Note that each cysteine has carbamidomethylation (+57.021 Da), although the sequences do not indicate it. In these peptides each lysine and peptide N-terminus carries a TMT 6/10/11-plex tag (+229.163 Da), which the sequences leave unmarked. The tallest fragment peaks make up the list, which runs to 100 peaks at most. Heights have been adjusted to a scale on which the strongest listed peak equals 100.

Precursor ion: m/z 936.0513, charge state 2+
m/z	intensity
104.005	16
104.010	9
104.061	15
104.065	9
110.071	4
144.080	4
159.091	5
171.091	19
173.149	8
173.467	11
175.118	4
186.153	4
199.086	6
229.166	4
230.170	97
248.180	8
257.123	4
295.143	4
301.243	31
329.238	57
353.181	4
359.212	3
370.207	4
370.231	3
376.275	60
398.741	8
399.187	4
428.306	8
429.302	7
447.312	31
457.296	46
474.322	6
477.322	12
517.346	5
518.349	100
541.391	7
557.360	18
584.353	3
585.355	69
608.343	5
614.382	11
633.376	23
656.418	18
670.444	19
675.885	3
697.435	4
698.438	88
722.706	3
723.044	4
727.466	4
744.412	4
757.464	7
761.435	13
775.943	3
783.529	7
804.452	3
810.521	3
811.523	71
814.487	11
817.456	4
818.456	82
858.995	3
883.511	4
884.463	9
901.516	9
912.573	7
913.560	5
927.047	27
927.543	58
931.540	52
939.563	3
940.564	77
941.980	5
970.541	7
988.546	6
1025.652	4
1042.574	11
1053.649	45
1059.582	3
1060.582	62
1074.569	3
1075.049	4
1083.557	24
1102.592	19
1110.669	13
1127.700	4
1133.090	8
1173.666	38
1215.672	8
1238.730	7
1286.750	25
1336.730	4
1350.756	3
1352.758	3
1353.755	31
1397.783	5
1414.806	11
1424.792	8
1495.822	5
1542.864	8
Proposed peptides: {"VQQLIELGQDAAK": 0.99}
Calculated mass: 1870.0930 Da | Precursor mass error: -2.6 ppm | Cleavages seen: 12 of 12 | Protein's organism: Chaetomium thermophilum | Observed mass: 1870.088 Da | Order not fixed by the main ion series: none
Fragment annotation: cleaved tag = 230.170, int. QQ = 257.123, a1 = 301.243, b1 = 329.238, int. QQL = 370.207, y1 = 376.275, a2 = 429.302, y2 = 447.312, b2 = 457.296, y3 = 518.349, a3 = 557.360, b3 = 585.355, y4 = 633.376, a4 = 670.444, b4 = 698.438, y5-NH3 = 744.412, y5 = 761.435, a5 = 783.529, b5 = 811.523, y6 = 818.456, a6 = 912.573, prec-H2O^2+ = 927.047, prec-NH3^2+ = 927.543, y7 = 931.540, b6 = 940.564, a7 = 1025.652, y8-H2O = 1042.574, b7 = 1053.649, y8 = 1060.582, b8 = 1110.669, y9 = 1173.666, b9 = 1238.730, y10 = 1286.750, b10-NH3 = 1336.730, b10 = 1353.755, y11-NH3 = 1397.783, y11 = 1414.806, b11 = 1424.792, b12 = 1495.822, y12 = 1542.864

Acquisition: The specimen is from Thermochaetoides thermophila. Conditions of this sample: strain: CGMCC 3.17990; material: mycelium; medium: CCM medium; time: 3 days growth; temperature: 30, 50 and 55 °C mixed in one TMT set; fraction: 6. Digest: trypsin. Mass spectrometer: Q Exactive Plus. Fragmentation method: HCD.